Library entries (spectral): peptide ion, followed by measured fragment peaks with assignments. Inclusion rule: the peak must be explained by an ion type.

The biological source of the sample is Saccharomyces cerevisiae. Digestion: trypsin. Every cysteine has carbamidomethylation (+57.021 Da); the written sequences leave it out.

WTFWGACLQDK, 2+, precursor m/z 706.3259
mz=129.102 int=275 ann=y1-18
mz=147.112 int=160 ann=y1
mz=159.091 int=792 ann=immonium W
mz=270.124 int=383 ann=b2-18
mz=288.133 int=195 ann=b2
mz=289.095 int=174 ann=internal-GAC
mz=372.186 int=248 ann=y3-18
mz=373.173 int=153 ann=y3-17
mz=663.308 int=329 ann=y5
mz=791.374 int=1000 ann=y7
mz=977.452 int=514 ann=y8
mz=1124.528 int=450 ann=y9
ID confidence: 99%

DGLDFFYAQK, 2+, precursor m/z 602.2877
mz=120.081 int=549 ann=immonium F
mz=129.102 int=215 ann=y1-18
mz=130.086 int=105 ann=y1-17
mz=136.075 int=294 ann=immonium Y
mz=145.061 int=100 ann=a2
mz=147.113 int=258 ann=y1
mz=173.055 int=212 ann=b2
mz=257.161 int=138 ann=y2-18
mz=258.145 int=402 ann=a3
mz=268.130 int=85 ann=b3-18
mz=275.172 int=250 ann=y2
mz=286.140 int=240 ann=b3
mz=346.209 int=459 ann=y3
mz=363.167 int=73 ann=internal-YAQ
mz=382.175 int=121 ann=internal-FYA
mz=383.158 int=54 ann=b4-18
mz=401.168 int=203 ann=b4
mz=410.172 int=229 ann=internal-DFF
mz=458.209 int=102 ann=internal-FFY
mz=492.241 int=61 ann=y4-17
mz=509.273 int=498 ann=y4
mz=529.245 int=60 ann=internal-FFYA
mz=573.237 int=98 ann=internal-DFFY
mz=639.315 int=54 ann=y5-17
mz=656.341 int=476 ann=y5
mz=803.407 int=594 ann=y6
mz=901.414 int=76 ann=y7-17
mz=918.435 int=1000 ann=y7
mz=1031.521 int=68 ann=y8
ID confidence: 99%

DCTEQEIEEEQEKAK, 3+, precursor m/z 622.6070
mz=240.098 int=312 ann=internal-EQ-18
mz=248.070 int=267 ann=a2
mz=258.108 int=476 ann=internal-EQ
mz=276.065 int=604 ann=b2
mz=346.245 int=292 ann=y3
mz=488.200 int=302 ann=internal-TEQE
mz=603.349 int=241 ann=y5
mz=671.828 int=211 ann=y11-18^2
mz=672.327 int=377 ann=y11-17^2
mz=732.382 int=347 ann=y6
mz=736.354 int=175 ann=y12-18^2
mz=795.879 int=276 ann=y13^2
mz=861.434 int=578 ann=y7
mz=972.464 int=295 ann=y8-18
mz=990.473 int=1000 ann=y8
mz=1103.555 int=615 ann=y9
mz=1232.594 int=455 ann=y10
ID confidence: 99%